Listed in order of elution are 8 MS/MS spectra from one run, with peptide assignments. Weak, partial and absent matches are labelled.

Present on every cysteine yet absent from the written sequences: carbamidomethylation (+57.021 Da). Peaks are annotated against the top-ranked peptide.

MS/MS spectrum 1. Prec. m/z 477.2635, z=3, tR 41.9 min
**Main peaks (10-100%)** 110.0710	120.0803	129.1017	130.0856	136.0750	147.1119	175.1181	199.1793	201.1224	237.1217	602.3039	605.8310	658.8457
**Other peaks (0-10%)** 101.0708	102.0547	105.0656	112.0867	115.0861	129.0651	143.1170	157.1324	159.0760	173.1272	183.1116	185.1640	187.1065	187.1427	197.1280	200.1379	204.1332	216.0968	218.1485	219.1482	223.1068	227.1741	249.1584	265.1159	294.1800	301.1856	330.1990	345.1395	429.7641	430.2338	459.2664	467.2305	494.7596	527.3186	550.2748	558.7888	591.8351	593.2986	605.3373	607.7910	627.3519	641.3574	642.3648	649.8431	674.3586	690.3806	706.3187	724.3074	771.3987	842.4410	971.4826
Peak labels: 101.07 immonium Q, 102.05 immonium E, 112.09 immonium R-NH3, 173.13 LS-CO internal, 175.12 y1, 183.11 LS-H2O internal, 199.18 a2, 201.12 LS internal, 216.10 SQ internal, 227.17 b2, 330.20 y5++, 345.14 SQE internal, 430.23 y7++, 494.76 y8++, 550.27 y9-NH3++, 558.79 y9++, 593.30 y10-H2O++, 602.30 y10++, 642.36 y5-NH3, 649.84 y11-H2O++, 658.85 y11++, 842.44 y7-NH3, 971.48 y8-NH3
Proposed sequence: ILSQEAESLRQR
Match confidence: 98%
Elemental formula: C59H104N20O21
Theoretical neutral mass: 1428.7685 Da
Bond coverage: 7 of 11
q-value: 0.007

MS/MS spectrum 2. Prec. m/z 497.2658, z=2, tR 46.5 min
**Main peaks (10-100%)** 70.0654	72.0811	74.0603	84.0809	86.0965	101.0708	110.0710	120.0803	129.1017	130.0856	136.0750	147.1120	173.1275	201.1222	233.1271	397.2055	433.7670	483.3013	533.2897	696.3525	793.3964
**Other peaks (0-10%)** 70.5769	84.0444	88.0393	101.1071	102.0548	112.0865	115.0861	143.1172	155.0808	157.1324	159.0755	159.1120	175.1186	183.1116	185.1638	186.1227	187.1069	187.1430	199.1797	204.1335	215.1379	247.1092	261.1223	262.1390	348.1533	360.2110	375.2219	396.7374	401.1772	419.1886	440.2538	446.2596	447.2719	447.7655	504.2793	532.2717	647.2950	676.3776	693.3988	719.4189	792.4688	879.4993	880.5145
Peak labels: 70.07 immonium P, 72.08 immonium V, 74.06 a1, 84.08 immonium K-NH3, 86.10 immonium L/I, 88.04 immonium D, 101.11 immonium K, 129.10 y1-H2O, 130.09 y1-NH3, 136.08 immonium Y, 147.11 y1, 159.08 SA internal, 173.13 a2, 183.11 b2-H2O, 201.12 b2, 233.13 PY-CO internal, 261.12 PY internal, 262.14 y2, 348.15 PYS internal, 375.22 y3, 397.21 y7++, 419.19 PYSA internal, 446.26 y4, 532.27 PYSAL internal, 533.29 y5, 647.30 PYSALD internal, 696.35 y6
Proposed sequence: TVPYSALDK
Match confidence: 98%
Elemental formula: C45H72N10O15
Theoretical neutral mass: 992.5179 Da
Bond coverage: 7 of 8
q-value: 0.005

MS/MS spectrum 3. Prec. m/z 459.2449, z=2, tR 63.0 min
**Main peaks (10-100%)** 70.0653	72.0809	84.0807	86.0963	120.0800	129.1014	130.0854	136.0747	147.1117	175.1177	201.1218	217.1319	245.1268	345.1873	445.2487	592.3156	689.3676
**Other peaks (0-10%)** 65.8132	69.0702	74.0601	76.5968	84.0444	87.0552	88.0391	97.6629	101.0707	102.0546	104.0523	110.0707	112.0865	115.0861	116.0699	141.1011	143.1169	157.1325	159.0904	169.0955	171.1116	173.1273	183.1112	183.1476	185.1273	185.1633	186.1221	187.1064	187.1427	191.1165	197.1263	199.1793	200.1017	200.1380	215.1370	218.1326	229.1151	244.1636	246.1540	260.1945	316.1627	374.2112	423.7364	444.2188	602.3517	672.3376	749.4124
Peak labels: 70.07 immonium P, 84.04 immonium Q-NH3, 86.10 immonium L/I, 88.04 a1, 101.07 immonium Q, 112.09 immonium R-NH3, 120.08 immonium F, 175.12 y1, 200.10 AQ internal, 201.12 a2, 217.13 PF-CO internal, 218.13 PF-CO internal isotope, 229.12 b2, 245.13 PF internal, 246.15 y2, 316.16 PFA internal, 345.19 y6++, 374.21 y3, 444.22 PFAQ internal, 445.25 y4, 592.32 y5, 689.37 y6
Proposed sequence: DLPFAQAR
Match confidence: 90%
Elemental formula: C41H64N12O12
Theoretical neutral mass: 916.4767 Da
Bond coverage: 6 of 7
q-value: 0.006

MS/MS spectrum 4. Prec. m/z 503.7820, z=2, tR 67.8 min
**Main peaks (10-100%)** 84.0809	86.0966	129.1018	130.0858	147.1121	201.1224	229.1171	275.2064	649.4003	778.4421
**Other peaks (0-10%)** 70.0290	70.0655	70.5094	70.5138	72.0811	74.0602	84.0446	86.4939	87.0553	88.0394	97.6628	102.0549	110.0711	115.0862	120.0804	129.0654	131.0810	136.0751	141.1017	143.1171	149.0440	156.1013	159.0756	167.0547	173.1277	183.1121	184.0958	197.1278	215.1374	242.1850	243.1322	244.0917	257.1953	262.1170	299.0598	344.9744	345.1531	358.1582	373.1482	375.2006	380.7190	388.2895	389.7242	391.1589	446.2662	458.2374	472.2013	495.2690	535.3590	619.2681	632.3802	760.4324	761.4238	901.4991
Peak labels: 72.08 immonium V, 84.04 immonium E-H2O, 84.08 immonium K-NH3, 86.10 immonium L/I, 87.06 immonium N, 102.05 a1, 120.08 immonium F, 129.10 y1-H2O, 130.09 y1-NH3, 147.11 y1, 201.12 a2, 229.12 b2, 242.19 IK internal, 257.20 y2-H2O, 262.12 FN internal, 275.21 y2, 358.16 b3, 373.15 EFN-H2O internal, 375.20 FNI internal, 380.72 y6-H2O++, 388.29 y3, 389.72 y6++, 391.16 EFN internal, 495.27 p-NH3++, 619.27 b5, 649.40 y5, 760.43 y6-H2O, 778.44 y6
Proposed sequence: EVEFNIKK
Match confidence: 50%
Close rivals: EVENFIKK (prob. 5%)
These differ by one swap of neighbours.

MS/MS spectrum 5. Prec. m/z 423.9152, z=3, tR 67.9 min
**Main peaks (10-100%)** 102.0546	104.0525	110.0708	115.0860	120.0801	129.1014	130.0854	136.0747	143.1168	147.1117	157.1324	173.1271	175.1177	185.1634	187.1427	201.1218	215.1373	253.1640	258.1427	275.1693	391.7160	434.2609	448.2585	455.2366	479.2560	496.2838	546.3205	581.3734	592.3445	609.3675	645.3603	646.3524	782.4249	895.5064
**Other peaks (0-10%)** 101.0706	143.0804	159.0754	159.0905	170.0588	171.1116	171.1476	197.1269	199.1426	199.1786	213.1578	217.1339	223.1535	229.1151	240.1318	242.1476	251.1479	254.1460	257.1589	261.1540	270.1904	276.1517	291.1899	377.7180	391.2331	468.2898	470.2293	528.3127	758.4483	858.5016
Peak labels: 102.05 immonium E, 110.07 immonium H, 120.08 immonium F, 129.10 y1-H2O, 130.09 y1-NH3, 147.11 y1, 258.14 y2-H2O, 276.15 y2, 391.72 b6++, 448.26 b7++, 782.42 b6, 895.51 b7
Proposed sequence: HFRLVEIVEK
Match confidence: 70%

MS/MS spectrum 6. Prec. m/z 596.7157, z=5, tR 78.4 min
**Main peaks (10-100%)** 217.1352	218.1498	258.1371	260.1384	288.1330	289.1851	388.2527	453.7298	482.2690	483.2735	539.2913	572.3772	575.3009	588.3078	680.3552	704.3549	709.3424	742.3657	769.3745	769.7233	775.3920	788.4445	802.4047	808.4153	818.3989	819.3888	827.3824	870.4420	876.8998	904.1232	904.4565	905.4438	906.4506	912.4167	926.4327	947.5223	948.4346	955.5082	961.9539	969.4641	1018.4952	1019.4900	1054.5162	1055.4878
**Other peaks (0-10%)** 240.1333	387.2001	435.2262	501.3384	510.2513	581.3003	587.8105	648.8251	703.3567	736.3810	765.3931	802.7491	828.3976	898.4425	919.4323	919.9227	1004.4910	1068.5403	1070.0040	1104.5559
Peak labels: 218.15 y2, 289.19 y3, 387.20 VTW internal, 388.25 y4, 501.34 y5, 539.29 b5-H2O, 572.38 y6, 709.34 y19+++, 742.37 y20+++, 775.39 y21+++, 788.44 y8, 808.42 y22+++, 870.44 y23+++, 904.12 y24+++, 904.46 y24+++ isotope, 1054.52 y19-H2O++
Proposed sequence: LGVTWVVVGHSERREYHGETDALVAAK
Match confidence: 90%
Elemental formula: C132H207N39O40
Theoretical neutral mass: 2978.5363 Da
Bond coverage: 12 of 26
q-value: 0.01

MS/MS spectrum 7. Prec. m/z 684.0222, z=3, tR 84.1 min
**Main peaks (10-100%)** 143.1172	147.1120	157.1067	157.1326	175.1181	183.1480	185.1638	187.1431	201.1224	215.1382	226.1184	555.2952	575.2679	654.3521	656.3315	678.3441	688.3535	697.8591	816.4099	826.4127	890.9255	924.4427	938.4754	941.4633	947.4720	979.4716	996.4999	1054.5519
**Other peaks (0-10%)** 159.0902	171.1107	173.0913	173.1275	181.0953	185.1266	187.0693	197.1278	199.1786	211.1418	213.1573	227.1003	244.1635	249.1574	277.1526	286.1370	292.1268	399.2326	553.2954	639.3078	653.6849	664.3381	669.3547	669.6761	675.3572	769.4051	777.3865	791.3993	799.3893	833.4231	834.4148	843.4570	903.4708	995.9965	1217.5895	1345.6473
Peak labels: 143.12 LG-CO internal, 157.11 y1-H2O, 171.11 LG internal, 175.12 y1, 187.07 GE internal, 249.16 LY-CO internal, 277.15 LY internal, 286.14 LGD internal, 292.13 YQ internal, 399.23 b3, 555.30 y8++, 575.27 y4-NH3, 639.31 b6-NH3, 656.33 b6, 664.34 b12-H2O++, 678.34 p-NH3+++, 688.35 y5-NH3, 697.86 y11++, 816.41 y6-NH3, 826.41 y14++, 890.93 y15++, 924.44 b9-NH3, 938.48 b16++, 941.46 b9, 947.47 y16++, 979.47 y7-NH3, 996.50 y7, 1054.55 b10
Proposed sequence: RLEAGELGDLYQICTRR
Match confidence: 99%
Elemental formula: C86H144N28O28S
Theoretical neutral mass: 2049.0426 Da
Bond coverage: 7 of 16
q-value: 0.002

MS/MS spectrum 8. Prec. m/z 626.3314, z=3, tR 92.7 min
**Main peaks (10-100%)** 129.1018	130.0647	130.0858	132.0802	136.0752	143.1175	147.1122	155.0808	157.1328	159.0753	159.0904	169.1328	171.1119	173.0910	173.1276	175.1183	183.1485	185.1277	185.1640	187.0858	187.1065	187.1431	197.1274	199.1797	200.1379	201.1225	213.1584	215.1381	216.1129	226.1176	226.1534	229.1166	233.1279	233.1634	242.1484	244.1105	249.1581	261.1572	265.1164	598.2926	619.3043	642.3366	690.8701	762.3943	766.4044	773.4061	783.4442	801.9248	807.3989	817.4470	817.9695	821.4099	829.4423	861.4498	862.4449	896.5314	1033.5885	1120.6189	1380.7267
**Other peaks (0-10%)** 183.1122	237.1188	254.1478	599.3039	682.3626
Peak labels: 136.08 immonium Y, 159.09 immonium W, 175.12 y1, 216.11 a2, 244.11 b2, 254.15 GPV internal, 598.29 PYSHL internal, 642.34 y11++, 682.36 y12-NH3++, 690.87 y12++, 783.44 y7, 817.45 y15++, 896.53 y8, 1033.59 y9, 1120.62 y10, 1380.73 y12
Proposed sequence: GWGPVPYSHLPNQGVLR
Match confidence: 99%
Elemental formula: C87H129N25O22
Theoretical neutral mass: 1875.9744 Da
Bond coverage: 8 of 16
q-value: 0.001

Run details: Palaeoproteomic analysis of dental calculus from premodern commoners buried in an urban cemetery, used to identify dietary proteins and assess the accessibility of food items. Calculus from each individual was extracted separately, and EDTA and pellet fractions were analysed by LC-MS/MS alongside bone collagen stable isotope analysis. Recorded for this sample: organism: Homo sapiens; material: dental calculus (archaeological). Enzyme: trypsin. Peptides were fragmented with HCD and the spectra were recorded on Q Exactive Plus.